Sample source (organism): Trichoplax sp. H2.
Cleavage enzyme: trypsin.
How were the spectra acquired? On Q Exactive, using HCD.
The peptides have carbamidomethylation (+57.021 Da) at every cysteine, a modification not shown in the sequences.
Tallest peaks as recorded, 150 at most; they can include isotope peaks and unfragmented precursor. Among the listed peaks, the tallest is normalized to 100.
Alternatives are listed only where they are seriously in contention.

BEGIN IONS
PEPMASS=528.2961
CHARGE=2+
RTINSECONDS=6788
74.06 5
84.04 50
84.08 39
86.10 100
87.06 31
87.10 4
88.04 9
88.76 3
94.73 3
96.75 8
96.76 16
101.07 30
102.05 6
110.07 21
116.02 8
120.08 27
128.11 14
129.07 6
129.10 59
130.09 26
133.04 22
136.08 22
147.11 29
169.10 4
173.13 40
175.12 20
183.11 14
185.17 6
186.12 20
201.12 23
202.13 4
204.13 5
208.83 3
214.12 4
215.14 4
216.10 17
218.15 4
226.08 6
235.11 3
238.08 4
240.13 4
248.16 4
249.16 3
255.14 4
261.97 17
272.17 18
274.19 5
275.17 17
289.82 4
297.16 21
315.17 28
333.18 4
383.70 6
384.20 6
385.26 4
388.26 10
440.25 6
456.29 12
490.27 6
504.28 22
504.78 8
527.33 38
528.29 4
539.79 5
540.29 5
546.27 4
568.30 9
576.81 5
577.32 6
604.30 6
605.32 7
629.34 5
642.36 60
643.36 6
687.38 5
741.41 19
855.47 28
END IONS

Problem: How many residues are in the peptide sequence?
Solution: Length: 10 residues.

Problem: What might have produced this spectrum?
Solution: VTNVDAALPR, 99%

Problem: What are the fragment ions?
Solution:
  74.06 imm T
  86.10 imm L/I
  87.06 imm N
  87.10 imm L/I iso1
  88.04 imm D
  173.13 a2
  175.12 y1
  183.11 b2-H2O
  201.12 b2
  202.13 b2 iso1
  255.14 y2-NH3
  272.17 y2
  297.16 b3-H2O
  315.17 b3
  385.26 y3
  456.29 y4
  642.36 y6
  643.36 y6 iso1
  741.41 y7
  855.47 y8

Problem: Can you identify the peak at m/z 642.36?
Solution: m/z 642.36 is assigned as y6, that is, the last 6 residues (DAALPR), charge 1+.

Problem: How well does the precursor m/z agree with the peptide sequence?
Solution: Using the theoretical m/z of 528.2958, one obtains an error of +0.5 ppm.

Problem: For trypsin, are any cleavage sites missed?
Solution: None.

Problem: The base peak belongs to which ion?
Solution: The peak at m/z 86.10 is assigned to imm L/I, which represents the immonium ion of leucine or isoleucine.